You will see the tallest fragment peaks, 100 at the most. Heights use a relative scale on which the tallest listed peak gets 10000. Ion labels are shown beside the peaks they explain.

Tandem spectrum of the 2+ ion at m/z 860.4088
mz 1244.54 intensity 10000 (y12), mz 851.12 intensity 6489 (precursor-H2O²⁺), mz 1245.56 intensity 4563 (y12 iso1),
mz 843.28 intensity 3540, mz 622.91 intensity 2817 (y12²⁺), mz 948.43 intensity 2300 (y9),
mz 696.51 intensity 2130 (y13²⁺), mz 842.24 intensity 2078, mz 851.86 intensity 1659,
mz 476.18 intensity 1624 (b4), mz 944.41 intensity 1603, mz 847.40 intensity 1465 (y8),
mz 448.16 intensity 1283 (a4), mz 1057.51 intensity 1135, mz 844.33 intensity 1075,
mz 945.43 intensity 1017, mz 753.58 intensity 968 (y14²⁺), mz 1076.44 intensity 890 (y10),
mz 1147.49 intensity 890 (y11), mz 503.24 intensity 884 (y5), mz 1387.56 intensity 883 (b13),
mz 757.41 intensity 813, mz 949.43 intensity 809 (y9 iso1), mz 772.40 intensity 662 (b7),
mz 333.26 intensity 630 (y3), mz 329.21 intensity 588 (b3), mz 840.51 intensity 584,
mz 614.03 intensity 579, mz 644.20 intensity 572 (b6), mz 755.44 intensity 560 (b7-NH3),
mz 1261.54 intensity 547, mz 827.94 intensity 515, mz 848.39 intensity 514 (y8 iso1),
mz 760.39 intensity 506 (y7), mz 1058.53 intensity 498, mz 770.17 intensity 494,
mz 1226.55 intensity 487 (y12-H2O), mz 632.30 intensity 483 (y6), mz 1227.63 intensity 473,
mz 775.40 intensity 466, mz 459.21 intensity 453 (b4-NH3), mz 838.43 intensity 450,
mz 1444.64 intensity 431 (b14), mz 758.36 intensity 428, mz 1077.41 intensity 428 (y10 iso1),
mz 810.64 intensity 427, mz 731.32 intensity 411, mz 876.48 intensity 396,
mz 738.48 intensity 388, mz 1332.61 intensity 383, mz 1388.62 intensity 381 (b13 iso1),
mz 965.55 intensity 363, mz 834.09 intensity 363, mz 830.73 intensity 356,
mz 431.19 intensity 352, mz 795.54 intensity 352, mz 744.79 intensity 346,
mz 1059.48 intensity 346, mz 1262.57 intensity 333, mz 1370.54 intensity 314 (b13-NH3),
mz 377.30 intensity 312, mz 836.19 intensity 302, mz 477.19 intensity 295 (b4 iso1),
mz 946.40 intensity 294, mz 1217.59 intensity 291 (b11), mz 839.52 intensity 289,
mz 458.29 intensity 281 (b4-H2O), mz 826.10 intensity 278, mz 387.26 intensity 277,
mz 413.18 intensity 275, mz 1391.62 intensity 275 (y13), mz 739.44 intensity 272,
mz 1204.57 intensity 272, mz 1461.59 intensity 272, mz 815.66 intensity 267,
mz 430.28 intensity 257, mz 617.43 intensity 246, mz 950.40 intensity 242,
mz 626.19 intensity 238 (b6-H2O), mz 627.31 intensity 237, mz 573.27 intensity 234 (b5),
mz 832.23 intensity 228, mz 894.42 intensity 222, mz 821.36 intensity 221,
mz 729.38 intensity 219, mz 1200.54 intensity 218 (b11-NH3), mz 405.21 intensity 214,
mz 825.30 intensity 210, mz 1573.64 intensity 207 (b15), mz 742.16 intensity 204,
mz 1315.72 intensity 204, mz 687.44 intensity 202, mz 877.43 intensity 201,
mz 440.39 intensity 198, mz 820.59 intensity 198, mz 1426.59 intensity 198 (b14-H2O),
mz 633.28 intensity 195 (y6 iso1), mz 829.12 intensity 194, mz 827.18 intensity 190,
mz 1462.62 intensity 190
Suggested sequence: VDNFPAQTSQEGIGEK
Probability correct: 99%
Mods: none; Elemental formula: C73H114N20O28; Calculated monoisotopic mass: 1718.8111 Da; Precursor mass error: -4.7 ppm; Share of listed intensity explained: 61%; Backbone bonds with an ion: 13 of 15; Observed mass: 1718.803 Da; Residues whose order the peaks leave open: V1-D2, G12-I13

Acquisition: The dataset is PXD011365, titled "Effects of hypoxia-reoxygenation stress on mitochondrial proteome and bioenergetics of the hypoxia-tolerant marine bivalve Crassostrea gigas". Sample species: Magallana gigas. Sample conditions: material: gill mitochondria; extract: phosphoprotein-enriched mitochondrial proteins. Digestion of the proteins employed trypsin. Fragment masses are of low resolution, good to about 0.5 m/z.